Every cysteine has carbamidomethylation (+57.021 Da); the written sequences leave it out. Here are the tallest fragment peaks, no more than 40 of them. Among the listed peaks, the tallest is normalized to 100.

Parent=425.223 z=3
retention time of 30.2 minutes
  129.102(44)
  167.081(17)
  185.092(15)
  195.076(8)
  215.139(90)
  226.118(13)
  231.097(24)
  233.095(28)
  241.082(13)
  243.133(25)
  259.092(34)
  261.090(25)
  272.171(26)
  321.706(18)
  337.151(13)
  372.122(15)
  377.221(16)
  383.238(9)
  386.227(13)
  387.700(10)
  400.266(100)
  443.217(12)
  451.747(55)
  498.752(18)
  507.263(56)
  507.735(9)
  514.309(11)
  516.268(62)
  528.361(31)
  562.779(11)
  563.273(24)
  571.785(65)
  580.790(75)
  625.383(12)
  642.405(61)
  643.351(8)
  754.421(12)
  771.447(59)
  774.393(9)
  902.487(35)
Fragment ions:
y3 +PRK	400.266
y4 +K	528.361
y5 +N	642.405
y5^2	321.706
y6 +E	771.447
y6^2	386.227
y7 +M	902.487
y7^2	451.747
y8^2 +E	516.268
y9^2 +E	580.790
b2 +LE	243.133
y1-18	129.102
y3-17	383.238
y5-17	625.383
y6-17	754.421
y6-18^2	377.221
y8-18^2	507.263
y9-18^2	571.785
a2	215.139
internal EE-28	231.097
internal EM-28	233.095
internal EE-18	241.082
internal EE	259.092
internal EM	261.090
Putative peptide: LEEMENKPRK
Assignment confidence: 0.99
PTMs: none; Elemental formula: C53H92N16O18S; Backbone bonds with an ion: 7 of 9; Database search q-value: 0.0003; Observed mass: 1272.647 Da; Cleavage: one end was not made by the enzyme; Residues the ladder does not order: P8-K10

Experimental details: Digestion enzyme: trypsin. Fragmentation by HCD; spectra measured on Orbitrap Exploris 480.